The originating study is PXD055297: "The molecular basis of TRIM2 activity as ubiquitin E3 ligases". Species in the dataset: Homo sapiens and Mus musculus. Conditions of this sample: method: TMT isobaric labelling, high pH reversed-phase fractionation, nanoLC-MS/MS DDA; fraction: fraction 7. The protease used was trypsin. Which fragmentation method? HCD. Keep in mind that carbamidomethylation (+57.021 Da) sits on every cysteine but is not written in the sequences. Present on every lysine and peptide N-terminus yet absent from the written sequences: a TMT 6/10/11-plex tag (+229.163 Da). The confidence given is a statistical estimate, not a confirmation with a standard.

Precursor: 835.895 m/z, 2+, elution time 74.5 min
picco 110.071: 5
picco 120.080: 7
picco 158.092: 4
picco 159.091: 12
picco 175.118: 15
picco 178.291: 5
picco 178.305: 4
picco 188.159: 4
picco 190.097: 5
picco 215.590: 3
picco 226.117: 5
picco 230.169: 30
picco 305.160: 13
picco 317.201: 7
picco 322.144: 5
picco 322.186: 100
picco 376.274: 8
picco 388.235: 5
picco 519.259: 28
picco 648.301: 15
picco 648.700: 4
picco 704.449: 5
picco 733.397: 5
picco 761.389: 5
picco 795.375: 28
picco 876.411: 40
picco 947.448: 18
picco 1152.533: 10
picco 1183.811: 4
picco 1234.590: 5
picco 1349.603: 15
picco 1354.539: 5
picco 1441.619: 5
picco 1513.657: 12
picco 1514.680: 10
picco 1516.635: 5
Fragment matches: 175.12 -> y1 +R; 322.19 -> y2 +F; 795.38 -> y6; 1152.53 -> y9 +ELD; 317.20 -> b1 +S; 519.26 -> b3 +SD; 648.30 -> b4 +E; 761.39 -> b5 +L; 876.41 -> b6 +D; 947.45 -> b7 +A; 1349.60 -> b10 +WTD; 158.09 -> y1-NH3; 305.16 -> y2-NH3; 120.08 -> F immonium; 159.09 -> W immonium; 230.17 -> cleaved tag
Best hit: SSDELDAWTDFR (very high)
Elemental formula: C70[13C]4H108N17[15N]O26; Bond coverage: 8 of 11; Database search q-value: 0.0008; Measured neutral mass: 1669.775 Da; Order not fixed by the main ion series: S2-D3, W8-D10